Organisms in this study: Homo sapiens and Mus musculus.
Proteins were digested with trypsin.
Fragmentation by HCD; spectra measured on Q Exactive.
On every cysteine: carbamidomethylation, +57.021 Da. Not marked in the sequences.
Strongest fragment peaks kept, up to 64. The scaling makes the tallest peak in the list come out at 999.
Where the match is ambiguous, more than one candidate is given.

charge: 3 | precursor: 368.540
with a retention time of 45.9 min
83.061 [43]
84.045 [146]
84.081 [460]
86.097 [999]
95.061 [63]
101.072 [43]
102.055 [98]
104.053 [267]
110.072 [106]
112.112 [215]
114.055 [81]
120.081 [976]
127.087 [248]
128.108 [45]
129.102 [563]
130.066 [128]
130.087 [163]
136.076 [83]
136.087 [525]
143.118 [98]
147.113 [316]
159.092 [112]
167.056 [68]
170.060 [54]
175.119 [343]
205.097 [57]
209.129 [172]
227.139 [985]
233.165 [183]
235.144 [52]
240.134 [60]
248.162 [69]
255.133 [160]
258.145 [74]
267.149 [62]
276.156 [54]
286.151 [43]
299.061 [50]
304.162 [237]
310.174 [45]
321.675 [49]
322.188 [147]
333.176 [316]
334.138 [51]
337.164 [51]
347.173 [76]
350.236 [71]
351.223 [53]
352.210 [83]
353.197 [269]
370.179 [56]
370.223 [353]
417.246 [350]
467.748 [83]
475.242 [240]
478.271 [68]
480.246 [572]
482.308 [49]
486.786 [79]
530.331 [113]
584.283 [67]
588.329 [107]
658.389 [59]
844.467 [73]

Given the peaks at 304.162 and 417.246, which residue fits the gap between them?
Gap 113.084: leucine or isoleucine (L/I), residue mass 113.084.

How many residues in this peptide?
It contains 8 residues.

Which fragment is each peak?
175.119 [y1] | 304.162 [y2] | 417.246 [y3] | 209.129 [y3 2+] | 530.331 [y4] | 658.389 [y5] | 844.467 [y6] | 486.786 [y7 2+] | 286.151 [y2-H2O] | 478.271 [y7-NH3 2+] | 84.045 [Imm-E-H2O] | 84.081 [Imm-K-NH3] | 86.097 [Imm-L/I] | 101.072 [Imm-Q] | 102.055 [Imm-E] | 104.053 [Imm-M] | 159.092 [Imm-W]

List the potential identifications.
MKWQLLER
Chance of being right: 0.99